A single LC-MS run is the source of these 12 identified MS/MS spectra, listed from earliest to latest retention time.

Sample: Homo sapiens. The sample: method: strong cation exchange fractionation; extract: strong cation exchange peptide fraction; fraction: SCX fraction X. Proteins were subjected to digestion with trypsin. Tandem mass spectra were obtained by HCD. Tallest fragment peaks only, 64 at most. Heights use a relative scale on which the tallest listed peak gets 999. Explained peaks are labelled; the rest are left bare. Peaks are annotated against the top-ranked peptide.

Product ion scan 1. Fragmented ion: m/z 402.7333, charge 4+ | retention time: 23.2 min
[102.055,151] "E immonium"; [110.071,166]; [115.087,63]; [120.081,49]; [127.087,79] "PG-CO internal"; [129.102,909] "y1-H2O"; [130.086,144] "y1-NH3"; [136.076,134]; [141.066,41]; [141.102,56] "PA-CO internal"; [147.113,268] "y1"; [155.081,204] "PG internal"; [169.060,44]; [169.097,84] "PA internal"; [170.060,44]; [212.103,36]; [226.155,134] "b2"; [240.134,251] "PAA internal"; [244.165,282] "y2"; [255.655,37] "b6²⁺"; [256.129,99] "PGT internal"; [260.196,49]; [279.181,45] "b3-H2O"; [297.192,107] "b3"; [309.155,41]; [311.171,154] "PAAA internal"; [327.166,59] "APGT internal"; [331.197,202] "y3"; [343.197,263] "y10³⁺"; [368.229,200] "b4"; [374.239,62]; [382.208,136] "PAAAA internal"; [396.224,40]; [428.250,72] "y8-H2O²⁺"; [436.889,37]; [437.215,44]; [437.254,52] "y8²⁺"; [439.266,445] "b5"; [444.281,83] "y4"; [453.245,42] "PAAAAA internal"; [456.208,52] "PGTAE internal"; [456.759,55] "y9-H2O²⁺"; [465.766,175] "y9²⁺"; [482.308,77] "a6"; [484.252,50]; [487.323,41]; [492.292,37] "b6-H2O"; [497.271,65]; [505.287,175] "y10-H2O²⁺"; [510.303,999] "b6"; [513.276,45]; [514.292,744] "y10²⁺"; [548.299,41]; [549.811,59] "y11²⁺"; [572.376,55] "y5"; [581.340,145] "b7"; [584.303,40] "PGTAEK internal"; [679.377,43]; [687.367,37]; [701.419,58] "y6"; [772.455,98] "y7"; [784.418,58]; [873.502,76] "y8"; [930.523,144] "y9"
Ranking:
- KPAAAAAPGTAEKLSPK [near certain]

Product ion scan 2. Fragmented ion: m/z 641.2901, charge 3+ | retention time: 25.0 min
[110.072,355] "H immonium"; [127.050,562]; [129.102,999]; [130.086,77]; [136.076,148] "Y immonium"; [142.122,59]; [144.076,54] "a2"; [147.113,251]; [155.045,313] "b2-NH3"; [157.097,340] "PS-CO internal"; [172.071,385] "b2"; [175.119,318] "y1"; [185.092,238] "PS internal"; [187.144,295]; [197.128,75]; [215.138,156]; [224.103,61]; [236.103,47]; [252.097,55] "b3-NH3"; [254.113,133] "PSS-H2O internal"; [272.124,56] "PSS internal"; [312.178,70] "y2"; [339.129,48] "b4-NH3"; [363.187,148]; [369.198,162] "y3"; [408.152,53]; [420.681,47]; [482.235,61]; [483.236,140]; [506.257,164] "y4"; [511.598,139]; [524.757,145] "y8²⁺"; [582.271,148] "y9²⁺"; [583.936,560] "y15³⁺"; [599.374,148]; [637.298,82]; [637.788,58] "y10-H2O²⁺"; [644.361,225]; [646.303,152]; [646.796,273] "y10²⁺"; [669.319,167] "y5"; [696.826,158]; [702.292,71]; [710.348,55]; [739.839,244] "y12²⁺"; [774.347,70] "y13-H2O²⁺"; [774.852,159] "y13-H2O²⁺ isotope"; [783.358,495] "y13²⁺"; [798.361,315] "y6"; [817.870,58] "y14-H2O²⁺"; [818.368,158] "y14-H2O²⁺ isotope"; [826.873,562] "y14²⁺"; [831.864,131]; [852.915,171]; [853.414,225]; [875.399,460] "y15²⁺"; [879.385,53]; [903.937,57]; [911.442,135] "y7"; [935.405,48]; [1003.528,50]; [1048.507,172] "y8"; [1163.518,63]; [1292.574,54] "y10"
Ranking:
- GNPSSSVEDHIEYHGHR as its M+1 isotope [very likely]

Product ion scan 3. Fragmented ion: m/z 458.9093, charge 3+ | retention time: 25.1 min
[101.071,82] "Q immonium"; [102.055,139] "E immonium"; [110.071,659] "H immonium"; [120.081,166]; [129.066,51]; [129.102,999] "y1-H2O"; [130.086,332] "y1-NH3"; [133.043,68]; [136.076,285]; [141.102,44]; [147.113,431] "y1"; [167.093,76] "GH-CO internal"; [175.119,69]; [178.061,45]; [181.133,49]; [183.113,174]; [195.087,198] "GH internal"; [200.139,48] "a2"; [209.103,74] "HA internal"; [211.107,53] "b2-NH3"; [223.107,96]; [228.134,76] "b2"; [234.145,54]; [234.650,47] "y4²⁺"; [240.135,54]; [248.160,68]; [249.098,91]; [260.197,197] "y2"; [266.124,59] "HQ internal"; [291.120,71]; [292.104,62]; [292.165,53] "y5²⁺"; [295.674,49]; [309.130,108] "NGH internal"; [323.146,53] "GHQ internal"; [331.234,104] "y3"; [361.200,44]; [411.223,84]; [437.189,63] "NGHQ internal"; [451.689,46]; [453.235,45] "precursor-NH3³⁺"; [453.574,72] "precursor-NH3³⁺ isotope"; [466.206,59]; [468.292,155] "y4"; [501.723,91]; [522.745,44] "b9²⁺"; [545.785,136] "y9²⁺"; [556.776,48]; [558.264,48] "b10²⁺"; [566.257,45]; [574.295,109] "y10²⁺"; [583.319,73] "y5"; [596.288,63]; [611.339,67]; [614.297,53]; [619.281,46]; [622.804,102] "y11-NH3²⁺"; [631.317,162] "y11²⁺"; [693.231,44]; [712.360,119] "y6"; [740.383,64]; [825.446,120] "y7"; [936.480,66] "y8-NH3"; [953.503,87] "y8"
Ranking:
- LNGHQLEN(deam)HALK [near certain]

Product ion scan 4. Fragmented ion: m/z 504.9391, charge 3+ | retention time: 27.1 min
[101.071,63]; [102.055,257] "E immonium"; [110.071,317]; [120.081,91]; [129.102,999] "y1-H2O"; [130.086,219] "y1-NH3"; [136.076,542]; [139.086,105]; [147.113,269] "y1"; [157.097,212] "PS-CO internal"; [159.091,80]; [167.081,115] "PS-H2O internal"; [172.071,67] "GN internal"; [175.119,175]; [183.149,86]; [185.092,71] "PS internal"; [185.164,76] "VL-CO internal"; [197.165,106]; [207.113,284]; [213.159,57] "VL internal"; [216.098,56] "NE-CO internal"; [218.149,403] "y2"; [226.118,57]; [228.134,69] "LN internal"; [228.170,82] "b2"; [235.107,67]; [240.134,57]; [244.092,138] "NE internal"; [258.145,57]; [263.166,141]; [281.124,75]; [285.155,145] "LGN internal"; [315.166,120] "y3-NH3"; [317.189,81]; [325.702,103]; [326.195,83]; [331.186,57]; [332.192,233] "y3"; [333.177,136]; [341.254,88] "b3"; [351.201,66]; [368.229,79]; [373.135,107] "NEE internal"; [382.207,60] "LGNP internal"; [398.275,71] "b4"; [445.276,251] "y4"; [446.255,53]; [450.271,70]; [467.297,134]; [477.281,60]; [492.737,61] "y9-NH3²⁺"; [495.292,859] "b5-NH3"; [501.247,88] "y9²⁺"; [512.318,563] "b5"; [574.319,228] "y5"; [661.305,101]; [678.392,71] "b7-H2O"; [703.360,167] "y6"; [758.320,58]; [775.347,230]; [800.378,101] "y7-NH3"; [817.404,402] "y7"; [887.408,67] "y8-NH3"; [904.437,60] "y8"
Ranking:
- KVLGNPSNEELNAK [near certain]

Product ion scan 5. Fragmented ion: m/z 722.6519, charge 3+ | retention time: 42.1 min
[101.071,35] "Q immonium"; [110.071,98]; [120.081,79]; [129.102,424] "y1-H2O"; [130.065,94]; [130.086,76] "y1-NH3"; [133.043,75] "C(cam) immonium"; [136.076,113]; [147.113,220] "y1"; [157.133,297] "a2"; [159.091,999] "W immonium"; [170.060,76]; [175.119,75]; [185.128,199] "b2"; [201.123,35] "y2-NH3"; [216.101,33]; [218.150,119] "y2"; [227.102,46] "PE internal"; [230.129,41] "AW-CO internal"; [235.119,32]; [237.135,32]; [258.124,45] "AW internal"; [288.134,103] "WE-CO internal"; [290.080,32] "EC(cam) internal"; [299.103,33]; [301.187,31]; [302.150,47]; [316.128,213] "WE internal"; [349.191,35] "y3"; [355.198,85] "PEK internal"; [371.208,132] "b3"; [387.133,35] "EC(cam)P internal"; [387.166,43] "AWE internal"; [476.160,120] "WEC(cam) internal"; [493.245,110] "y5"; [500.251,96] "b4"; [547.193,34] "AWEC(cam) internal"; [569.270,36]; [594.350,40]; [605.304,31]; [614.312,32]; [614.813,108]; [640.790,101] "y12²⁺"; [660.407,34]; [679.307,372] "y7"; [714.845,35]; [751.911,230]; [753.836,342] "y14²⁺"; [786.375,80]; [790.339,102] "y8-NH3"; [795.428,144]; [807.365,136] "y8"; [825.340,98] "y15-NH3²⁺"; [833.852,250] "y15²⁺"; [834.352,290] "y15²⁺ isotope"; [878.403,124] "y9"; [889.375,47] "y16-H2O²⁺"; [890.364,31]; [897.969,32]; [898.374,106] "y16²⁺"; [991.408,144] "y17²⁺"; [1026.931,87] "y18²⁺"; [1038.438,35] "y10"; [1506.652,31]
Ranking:
- IAWEC(cam)PEKNC(cam)AQGEGSMAK [near certain]

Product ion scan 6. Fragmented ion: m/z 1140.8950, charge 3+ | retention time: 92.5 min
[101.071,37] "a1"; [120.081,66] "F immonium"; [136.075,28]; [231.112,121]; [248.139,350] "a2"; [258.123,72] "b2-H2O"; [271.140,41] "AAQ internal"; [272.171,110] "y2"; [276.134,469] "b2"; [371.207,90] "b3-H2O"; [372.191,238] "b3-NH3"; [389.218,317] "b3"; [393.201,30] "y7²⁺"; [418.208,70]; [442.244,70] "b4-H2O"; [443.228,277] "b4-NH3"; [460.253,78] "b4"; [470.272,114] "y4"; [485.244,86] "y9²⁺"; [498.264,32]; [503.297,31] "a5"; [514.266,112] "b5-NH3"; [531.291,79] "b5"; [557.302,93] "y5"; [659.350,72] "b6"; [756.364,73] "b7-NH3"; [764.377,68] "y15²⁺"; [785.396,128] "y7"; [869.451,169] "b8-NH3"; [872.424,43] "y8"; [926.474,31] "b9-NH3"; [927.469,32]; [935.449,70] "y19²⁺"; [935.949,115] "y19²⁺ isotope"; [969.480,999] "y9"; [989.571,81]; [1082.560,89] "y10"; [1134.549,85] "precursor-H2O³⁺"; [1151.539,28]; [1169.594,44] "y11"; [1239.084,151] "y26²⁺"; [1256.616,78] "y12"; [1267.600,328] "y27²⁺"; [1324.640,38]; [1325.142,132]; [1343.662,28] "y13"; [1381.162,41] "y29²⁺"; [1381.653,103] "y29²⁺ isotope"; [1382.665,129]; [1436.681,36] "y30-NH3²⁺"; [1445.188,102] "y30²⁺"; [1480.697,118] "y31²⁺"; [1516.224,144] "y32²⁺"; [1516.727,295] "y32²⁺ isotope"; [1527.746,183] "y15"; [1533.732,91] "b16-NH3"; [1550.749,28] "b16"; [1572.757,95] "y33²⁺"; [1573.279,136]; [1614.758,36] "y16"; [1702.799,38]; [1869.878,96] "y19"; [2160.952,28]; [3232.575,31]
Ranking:
- QFIAAQNLGPASGHGTPASSPSSSSLPSPMSPTPR as its M+1 isotope [very likely]

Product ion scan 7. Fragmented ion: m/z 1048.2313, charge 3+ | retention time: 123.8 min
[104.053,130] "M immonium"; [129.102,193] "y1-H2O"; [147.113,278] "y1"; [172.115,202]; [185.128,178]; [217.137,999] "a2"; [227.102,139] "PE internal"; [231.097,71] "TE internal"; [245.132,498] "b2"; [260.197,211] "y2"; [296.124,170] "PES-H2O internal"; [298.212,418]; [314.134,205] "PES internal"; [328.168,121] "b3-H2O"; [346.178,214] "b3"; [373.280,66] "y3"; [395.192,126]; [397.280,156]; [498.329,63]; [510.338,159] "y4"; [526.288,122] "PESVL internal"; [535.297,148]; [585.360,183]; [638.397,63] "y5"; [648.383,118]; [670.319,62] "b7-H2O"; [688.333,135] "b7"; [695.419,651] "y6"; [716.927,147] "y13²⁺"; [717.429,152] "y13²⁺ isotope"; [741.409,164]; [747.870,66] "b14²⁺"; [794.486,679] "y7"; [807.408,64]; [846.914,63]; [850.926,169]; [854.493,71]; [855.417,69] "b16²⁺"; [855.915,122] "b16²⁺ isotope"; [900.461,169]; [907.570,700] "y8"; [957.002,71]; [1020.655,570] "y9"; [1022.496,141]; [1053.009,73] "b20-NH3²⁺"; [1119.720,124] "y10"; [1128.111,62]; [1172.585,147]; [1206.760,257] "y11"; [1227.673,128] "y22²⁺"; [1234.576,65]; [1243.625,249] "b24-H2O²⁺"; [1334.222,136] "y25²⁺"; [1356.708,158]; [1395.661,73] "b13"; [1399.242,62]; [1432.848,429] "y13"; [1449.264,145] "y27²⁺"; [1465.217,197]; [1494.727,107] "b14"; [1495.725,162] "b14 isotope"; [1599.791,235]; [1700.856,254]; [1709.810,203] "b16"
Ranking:
- MITEGGVSINHQQVTNPESVLIVGQHILK as its M+1 isotope [very likely]

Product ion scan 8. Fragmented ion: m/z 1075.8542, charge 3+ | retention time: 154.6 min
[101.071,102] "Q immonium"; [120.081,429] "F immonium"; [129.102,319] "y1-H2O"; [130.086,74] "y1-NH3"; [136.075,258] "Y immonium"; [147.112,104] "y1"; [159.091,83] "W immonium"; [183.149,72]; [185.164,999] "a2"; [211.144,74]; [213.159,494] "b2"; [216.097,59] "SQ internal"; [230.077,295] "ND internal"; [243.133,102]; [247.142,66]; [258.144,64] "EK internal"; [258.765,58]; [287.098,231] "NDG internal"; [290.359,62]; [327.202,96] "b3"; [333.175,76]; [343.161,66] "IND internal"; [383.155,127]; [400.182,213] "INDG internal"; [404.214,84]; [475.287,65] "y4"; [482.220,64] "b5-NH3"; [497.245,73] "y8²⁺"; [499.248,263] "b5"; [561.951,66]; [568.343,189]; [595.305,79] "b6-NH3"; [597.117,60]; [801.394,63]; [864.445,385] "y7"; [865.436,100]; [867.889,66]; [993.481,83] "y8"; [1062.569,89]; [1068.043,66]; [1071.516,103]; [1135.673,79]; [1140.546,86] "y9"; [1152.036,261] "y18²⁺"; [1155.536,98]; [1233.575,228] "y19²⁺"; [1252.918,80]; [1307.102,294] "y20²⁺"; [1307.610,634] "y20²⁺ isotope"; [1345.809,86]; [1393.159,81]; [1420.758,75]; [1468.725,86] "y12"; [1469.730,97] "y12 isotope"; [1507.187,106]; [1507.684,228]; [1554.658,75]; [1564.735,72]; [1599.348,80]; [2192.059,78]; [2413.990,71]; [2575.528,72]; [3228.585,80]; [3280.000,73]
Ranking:
- VINDGLFYYEQDLWAEKFEPEYSQIK as its M+1 isotope [very likely]

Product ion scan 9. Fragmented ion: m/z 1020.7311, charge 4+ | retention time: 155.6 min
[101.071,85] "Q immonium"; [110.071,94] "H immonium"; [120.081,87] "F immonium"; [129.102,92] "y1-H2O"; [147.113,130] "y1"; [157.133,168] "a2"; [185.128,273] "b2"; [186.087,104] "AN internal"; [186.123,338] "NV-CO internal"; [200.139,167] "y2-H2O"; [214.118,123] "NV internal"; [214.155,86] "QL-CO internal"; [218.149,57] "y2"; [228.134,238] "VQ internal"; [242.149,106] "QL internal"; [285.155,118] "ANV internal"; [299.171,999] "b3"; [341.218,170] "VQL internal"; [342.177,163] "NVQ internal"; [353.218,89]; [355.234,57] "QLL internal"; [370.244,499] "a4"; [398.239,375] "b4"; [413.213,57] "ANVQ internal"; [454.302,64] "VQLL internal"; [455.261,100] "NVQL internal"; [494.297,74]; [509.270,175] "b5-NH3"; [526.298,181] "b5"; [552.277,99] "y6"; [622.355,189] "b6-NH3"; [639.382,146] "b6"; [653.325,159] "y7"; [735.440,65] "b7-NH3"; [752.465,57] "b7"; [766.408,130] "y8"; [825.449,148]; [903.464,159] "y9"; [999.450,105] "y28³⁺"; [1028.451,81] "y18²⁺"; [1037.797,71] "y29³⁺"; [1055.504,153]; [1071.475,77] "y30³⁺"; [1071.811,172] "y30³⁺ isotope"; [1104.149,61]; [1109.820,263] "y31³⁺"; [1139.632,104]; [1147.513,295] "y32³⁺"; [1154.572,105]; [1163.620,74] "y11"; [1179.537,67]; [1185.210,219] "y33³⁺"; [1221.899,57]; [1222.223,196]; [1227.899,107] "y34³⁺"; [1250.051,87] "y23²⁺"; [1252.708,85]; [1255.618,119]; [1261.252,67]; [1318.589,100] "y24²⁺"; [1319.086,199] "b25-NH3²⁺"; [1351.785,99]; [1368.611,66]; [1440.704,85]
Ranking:
- LANVQLLDTDGGFVHSDGAISC(cam)HDMFDFLHLTGGGYAK as its M+1 isotope [very likely]

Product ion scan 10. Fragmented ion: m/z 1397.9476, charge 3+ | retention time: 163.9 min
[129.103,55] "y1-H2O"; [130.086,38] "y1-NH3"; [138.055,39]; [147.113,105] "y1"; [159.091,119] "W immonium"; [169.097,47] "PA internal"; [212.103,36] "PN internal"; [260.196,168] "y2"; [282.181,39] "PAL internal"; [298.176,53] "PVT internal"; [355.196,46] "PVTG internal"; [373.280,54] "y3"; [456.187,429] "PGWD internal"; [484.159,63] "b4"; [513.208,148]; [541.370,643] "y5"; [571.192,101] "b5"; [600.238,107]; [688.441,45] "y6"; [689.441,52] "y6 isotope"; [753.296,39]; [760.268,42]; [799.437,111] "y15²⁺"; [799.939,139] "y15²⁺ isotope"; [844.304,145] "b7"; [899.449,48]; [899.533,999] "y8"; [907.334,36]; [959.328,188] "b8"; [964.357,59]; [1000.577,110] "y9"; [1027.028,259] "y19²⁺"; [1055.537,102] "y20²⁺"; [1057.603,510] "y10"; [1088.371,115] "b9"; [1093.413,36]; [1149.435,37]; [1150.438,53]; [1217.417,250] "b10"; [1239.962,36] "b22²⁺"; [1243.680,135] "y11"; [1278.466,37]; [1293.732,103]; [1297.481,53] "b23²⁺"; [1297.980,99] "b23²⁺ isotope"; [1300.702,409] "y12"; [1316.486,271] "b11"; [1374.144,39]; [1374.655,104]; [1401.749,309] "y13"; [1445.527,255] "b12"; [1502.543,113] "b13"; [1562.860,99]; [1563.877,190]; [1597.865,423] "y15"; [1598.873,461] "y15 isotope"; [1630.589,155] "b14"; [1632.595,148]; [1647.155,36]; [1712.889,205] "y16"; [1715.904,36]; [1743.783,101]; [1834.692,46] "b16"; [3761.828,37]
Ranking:
- GC(cam)HESC(cam)LDEEVEGQGFC(cam)SGPGWDPVTGWGTPNFPALLK as its M+1 isotope [very likely]

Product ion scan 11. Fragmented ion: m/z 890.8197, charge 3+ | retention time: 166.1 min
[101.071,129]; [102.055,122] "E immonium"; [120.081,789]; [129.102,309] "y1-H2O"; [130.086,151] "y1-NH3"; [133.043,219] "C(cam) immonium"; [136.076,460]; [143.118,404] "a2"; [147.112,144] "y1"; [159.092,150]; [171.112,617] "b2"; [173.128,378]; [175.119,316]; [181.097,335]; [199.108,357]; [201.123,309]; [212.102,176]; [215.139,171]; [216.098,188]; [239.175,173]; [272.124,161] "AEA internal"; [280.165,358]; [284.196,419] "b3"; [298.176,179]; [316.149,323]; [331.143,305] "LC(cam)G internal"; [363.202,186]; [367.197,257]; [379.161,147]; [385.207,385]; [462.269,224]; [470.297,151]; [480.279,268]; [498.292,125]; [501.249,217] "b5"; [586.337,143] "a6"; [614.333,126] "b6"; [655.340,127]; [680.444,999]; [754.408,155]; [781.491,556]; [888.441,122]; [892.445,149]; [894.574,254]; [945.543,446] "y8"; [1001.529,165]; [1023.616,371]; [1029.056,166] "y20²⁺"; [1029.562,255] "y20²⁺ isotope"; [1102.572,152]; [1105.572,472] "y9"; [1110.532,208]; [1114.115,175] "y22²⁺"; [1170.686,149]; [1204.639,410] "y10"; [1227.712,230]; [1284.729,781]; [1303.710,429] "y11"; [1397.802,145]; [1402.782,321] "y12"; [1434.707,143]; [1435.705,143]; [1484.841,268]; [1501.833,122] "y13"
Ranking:
- GLLC(cam)GLGAGVAEAVVVVC(cam)PMETIKVK [very likely]

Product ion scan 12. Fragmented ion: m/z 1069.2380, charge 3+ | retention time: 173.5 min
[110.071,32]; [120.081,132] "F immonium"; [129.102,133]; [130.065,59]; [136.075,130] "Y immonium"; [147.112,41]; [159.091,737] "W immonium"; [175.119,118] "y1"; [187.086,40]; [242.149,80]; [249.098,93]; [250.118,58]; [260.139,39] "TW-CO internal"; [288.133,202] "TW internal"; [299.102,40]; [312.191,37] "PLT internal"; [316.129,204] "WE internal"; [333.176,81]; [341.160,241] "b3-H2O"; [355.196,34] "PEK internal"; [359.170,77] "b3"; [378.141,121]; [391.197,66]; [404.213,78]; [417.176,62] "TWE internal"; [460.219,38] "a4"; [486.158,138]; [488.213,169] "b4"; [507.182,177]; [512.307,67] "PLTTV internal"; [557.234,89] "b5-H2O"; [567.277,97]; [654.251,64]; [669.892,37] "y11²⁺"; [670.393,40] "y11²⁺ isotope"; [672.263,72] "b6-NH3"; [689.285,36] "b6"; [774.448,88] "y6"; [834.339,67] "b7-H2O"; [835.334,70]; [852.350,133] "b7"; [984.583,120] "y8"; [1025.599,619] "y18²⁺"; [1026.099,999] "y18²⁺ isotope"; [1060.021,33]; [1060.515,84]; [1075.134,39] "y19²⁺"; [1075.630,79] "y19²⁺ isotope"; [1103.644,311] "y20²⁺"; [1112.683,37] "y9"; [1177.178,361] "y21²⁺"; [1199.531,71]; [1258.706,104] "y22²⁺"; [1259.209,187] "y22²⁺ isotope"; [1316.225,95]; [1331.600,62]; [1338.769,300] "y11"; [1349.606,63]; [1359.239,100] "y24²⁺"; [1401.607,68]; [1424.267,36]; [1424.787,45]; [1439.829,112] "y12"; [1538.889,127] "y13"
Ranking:
- ATWESNYFGVPLTTVVTPEKPIPIFIER as its M+1 isotope [very likely]